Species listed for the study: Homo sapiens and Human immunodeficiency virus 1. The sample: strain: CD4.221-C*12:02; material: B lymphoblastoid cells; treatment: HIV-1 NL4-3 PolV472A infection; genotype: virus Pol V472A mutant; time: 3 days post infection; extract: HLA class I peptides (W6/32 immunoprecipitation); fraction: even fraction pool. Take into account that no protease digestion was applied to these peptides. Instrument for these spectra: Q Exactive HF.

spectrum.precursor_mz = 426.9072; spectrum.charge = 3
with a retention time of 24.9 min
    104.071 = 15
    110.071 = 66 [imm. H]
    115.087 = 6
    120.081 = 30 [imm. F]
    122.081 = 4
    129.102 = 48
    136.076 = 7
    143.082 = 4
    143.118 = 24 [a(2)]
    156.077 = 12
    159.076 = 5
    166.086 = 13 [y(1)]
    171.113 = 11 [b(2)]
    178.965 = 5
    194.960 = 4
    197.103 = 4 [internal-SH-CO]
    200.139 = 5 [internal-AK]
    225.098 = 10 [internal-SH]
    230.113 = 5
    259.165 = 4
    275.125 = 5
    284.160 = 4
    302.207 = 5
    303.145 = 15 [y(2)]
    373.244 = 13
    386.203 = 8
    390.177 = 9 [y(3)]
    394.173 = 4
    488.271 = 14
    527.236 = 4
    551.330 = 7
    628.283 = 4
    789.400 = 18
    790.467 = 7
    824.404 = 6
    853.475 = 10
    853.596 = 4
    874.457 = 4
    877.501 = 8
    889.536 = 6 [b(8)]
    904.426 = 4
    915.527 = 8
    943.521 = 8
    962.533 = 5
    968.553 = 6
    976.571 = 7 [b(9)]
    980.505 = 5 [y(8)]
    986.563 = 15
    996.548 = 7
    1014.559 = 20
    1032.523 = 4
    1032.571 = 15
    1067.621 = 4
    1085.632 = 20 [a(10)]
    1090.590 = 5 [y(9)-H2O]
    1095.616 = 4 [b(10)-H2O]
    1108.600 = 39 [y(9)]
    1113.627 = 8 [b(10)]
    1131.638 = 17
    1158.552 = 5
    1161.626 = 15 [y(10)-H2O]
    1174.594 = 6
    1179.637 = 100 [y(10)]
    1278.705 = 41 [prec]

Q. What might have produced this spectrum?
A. {"VAKHPVTRSHF": "strong, 95%"}

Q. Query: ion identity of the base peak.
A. It is y(10) at m/z 1179.637: the last 10 residues (AKHPVTRSHF), charge 1+.

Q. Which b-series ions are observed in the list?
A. b2, b8, b9 and b10.

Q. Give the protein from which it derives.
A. Zinc finger protein 479 (ZNF479, Q96JC4, Homo sapiens), residues 83 to 93.